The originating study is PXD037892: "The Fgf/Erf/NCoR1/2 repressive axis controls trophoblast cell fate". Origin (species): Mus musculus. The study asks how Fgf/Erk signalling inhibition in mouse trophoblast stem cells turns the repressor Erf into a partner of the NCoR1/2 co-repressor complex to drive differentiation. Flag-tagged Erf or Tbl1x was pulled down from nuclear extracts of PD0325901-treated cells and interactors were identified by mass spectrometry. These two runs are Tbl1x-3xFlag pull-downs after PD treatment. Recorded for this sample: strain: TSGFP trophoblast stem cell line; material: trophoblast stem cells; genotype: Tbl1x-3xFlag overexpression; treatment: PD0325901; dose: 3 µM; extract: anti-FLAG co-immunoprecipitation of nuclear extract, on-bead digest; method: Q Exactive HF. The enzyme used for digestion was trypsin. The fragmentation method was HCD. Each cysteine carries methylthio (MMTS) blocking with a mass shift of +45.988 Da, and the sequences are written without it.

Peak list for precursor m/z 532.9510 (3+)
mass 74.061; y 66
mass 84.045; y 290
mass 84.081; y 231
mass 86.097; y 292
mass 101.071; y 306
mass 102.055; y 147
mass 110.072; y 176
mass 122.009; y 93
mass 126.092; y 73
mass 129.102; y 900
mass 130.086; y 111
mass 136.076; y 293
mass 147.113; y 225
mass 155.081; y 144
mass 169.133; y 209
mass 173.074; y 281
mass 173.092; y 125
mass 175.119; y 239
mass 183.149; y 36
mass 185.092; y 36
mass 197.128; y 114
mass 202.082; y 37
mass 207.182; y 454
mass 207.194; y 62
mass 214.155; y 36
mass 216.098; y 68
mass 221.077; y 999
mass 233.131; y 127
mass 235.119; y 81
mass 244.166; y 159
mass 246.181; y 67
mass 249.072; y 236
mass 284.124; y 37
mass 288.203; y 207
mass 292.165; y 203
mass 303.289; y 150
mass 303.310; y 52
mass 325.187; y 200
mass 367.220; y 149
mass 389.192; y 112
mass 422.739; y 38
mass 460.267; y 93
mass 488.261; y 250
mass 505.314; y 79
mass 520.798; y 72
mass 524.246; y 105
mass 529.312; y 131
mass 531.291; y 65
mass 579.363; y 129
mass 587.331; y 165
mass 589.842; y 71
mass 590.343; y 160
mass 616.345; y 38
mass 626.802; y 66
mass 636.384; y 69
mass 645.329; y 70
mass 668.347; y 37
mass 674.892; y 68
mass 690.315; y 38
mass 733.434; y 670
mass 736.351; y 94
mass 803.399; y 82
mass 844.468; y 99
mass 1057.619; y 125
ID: CVYKPVQPGPHVVK
Match probability: 99%
Calculated monoisotopic mass: 1595.8316 Da | Explained intensity: 60% | Cleavages seen: 9 of 13 | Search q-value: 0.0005 | Protein: Filamin-B (Flnb, Q80X90) | Measured neutral mass: 1595.831 Da
Assignments:
y1++ 74.061
imm(Q-NH3) 84.045
imm(K-NH3) 84.081
imm(Q) 101.071
imm(H) 110.072
a1 122.009
y1-H2O 129.102
y1-NH3 130.086
imm(Y) 136.076
y1 147.113
a2 221.077
y2 246.181
b2 249.072
int PVQ 325.187
y7++ 367.220
int PGPH 389.192
y8-NH3++ 422.739
int PGPHV 488.261
y10-NH3++ 520.798
y10++ 529.312
y5 579.363
int PGPHVV 587.331
b11++ 626.802
y6 636.384
y12++ 674.892
y7 733.434
b6 736.351
y8-NH3 844.468
y10 1057.619